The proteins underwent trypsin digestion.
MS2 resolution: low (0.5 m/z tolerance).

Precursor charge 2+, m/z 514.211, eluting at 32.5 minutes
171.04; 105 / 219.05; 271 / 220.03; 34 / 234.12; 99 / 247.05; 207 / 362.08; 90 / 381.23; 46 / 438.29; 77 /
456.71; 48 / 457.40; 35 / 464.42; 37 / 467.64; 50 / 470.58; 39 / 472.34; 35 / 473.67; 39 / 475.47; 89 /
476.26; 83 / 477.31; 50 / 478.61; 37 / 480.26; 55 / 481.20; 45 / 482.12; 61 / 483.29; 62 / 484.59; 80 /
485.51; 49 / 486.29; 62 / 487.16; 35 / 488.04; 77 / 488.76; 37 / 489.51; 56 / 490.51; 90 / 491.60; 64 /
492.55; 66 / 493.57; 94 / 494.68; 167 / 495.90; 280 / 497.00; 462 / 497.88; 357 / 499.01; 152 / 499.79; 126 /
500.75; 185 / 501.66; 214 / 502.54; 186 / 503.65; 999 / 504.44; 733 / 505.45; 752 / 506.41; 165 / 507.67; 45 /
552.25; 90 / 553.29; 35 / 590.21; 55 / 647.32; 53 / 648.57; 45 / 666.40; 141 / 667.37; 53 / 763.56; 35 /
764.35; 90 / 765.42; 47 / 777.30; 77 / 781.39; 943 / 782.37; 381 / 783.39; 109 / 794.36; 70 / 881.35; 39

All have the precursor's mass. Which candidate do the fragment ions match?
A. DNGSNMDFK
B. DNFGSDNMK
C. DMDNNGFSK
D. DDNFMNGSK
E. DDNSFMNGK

Select C (DMDNNGFSK). Matched ions (b and y): 3 for A, 3 for B, 15 for C, 5 for D and 2 for E.

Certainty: confident, 99%
Peak identities: a2 = 219.05, y2 = 234.12, b2 = 247.05, b3 = 362.08, y3 = 381.23, y4 = 438.29, y8++ = 456.71, precursor-H2O++ = 505.45, y5 = 552.25, y5 M+1 = 553.29, b5 = 590.21, b6 = 647.32, y6 = 666.40, y6 M+1 = 667.37, y7-NH3 = 764.35, y7-NH3 M+1 = 765.42, b7-NH3 = 777.30, y7 = 781.39, y7 M+1 = 782.37, b7 = 794.36, b8 = 881.35